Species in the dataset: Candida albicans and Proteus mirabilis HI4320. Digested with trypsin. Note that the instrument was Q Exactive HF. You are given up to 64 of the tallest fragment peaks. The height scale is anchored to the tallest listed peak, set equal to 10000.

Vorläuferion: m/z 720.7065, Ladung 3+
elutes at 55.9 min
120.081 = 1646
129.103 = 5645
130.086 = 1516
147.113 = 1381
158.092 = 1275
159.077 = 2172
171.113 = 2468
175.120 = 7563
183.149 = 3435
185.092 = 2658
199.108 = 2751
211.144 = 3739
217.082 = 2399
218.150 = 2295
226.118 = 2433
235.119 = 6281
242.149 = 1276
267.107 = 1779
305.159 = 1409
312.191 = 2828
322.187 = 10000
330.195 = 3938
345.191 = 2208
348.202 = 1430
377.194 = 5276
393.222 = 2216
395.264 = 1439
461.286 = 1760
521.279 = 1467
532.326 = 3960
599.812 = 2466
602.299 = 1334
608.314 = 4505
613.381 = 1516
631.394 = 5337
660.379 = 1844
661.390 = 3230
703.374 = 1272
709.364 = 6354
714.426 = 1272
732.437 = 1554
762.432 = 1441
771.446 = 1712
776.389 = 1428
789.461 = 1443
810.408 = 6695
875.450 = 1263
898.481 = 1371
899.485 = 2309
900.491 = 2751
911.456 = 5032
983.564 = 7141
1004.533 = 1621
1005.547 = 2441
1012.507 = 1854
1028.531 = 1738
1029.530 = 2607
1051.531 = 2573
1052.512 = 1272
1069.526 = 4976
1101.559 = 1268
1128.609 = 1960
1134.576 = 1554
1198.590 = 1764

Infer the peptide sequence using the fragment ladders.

For precursor m/z 720.7065 and charge 3+: neutral mass 2159.098 Da.

y ladder, starting at 19.018 for water plus a proton, read from the C-terminus:
y1 175.120: +156.102 = R
y2 322.187: +147.067 = F
y3 393.222: +71.035 = A
y4 521.279: +128.057 = Q
y5 608.314: +87.035 = S
y6 709.364: +101.050 = T
y7 810.408: +101.044 = T
y8 911.456: +101.048 = T
y9 1012.507: +101.051 = T
y10 1069.526: +57.019 = G
Gap from the last y ion to MH+: 1090.58 = an unread stretch

b series read N-terminus first; origin at a proton (1.007):
b2 235.119: +234.112 = a gap that may be A + Y, or F + S, or H + P (this step gives no order)
b3 348.202: +113.083 = L/I
b4 461.286: +113.084 = L/I
b5 532.326: +71.040 = A
b6 631.394: +99.068 = V
b7 732.437: +101.043 = T
b8 789.461: +57.024 = G

Given the precursor mass, the b ion at 789.461 and the y ion at 1069.526 break bonds that are 302.13 apart: an unread stretch

The steps fix <gap 234.112>LLAVTG<gap 302.13>GTTTTSQAFR, where a mass stands for residues that they leave open. L stands for leucine or isoleucine, which have the same mass.

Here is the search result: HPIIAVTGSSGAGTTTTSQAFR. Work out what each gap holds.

The gap of 234.112 is HP, calculated 234.112.
The gap of 302.13 is SSGA, calculated 302.123.
Its calculated mass is 2159.097 Da, and the precursor gives 2159.098.

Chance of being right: 0.99
Peak identities:
ion	m/z
imm. F	120.081
y1-NH3	158.092
int(TG)	159.077
int(AV)	171.113
y1	175.120
int(PI-CO)	183.149
int(PI)	211.144
b2	235.119
y2-NH3	305.159
y2	322.187
b3-H2O	330.195
b3	348.202
y3	393.222
int(PIIA)	395.264
b4	461.286
y4	521.279
b5	532.326
y5	608.314
b6-H2O	613.381
b6	631.394
y6	709.364
b7-H2O	714.426
b7	732.437
b8-H2O	771.446
b8	789.461
y7	810.408
b19-H2O^2	875.450
y8	911.456
y9	1012.507
y10-H2O	1051.531
y10-NH3	1052.512
y10	1069.526